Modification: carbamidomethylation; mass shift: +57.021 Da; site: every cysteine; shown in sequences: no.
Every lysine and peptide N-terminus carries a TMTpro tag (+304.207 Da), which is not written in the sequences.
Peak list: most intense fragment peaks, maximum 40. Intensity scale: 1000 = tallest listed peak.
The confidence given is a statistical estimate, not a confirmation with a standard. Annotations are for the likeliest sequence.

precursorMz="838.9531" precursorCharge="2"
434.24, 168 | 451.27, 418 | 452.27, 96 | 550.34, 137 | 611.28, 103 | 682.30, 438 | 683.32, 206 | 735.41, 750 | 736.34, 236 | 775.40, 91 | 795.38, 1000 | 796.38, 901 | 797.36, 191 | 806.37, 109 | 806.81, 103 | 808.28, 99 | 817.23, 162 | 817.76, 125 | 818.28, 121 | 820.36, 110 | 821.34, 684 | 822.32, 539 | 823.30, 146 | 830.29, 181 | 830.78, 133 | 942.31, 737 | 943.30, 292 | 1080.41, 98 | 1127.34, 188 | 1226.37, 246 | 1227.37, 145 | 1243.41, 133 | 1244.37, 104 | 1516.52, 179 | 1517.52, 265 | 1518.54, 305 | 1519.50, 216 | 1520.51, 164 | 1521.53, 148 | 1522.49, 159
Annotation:
y1 +K 451.27
y2 +V 550.34
y4 +GQ 735.41
y7 +TED 1080.41
y8 +Y 1243.41
b1 +E 434.24
b5 942.31
b7 +GQ 1127.34
b8 +V 1226.37
y1 M+1 452.27
y4 M+1 736.34
b5 M+1 943.30
b8 M+1 1227.37
y8 M+1 1244.37
Possible sequences:
  EYTEDGQVK 0.98
Modified residues: only the fixed ones | Theoretical neutral mass: 1675.8914 Da | Share of listed intensity explained: 35% | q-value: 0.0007 | Protein match: Transmembrane protein 43 (TMEM43, Q9BTV4) | Protein positions: 132-140 | Species: Homo sapiens | Residues whose order the peaks leave open: T3-D5, G6-Q7

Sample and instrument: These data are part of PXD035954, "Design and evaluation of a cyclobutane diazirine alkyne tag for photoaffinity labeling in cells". Sample: Homo sapiens. Cleaved with trypsin. Mass spectrometer: Orbitrap Fusion Lumos. Fragmentation method: CID. Fragment masses are of low resolution, good to about 0.5 m/z.